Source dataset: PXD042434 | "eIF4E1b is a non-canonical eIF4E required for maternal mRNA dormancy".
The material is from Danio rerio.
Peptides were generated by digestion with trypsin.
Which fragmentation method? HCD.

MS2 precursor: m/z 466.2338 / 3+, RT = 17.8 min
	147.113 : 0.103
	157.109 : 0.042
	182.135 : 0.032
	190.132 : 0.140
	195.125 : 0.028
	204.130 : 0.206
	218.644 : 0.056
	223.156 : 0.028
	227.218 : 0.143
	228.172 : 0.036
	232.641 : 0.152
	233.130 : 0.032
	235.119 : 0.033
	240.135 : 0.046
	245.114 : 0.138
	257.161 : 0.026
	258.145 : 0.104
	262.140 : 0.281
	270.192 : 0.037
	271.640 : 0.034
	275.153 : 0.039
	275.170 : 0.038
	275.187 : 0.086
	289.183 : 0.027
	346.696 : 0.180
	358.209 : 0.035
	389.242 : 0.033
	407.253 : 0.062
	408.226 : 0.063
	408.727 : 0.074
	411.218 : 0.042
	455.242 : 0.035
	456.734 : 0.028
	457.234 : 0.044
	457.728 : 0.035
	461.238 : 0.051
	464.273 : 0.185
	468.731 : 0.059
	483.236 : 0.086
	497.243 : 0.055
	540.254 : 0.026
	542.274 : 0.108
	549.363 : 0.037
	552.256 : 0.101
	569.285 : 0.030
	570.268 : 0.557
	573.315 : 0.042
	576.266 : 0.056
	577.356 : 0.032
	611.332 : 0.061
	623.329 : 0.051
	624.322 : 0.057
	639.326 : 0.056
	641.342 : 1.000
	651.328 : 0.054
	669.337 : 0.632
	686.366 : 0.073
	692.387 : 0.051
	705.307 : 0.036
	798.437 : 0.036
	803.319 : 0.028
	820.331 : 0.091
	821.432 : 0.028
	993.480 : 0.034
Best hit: RLHGLDEDGEQK
Reliability: 0.99
Elemental formula: C57H93N19O22
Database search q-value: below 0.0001
Species: Danio rerio
Residues the ladder does not order: R1-L2
Annotation: {"b3(2+)": 204.13, "b4": 464.27, "b6(2+)": 346.70, "b4(2+)": 232.64, "y2-17": 258.15, "y1": 147.11, "y7": 820.33, "b3": 407.25, "b8(2+)": 468.73, "y5": 576.27, "b9(2+)": 497.24, "b6": 692.39, "y4": 461.24, "b7(2+)": 411.22, "y2": 275.17, "a5": 549.36, "b2": 270.19, "y6": 705.31, "b9": 993.48, "b3-18": 389.24, "b5": 577.36, "b7": 821.43, "b3-18(2+)": 195.13, "b5(2+)": 289.18, "y2-18": 257.16}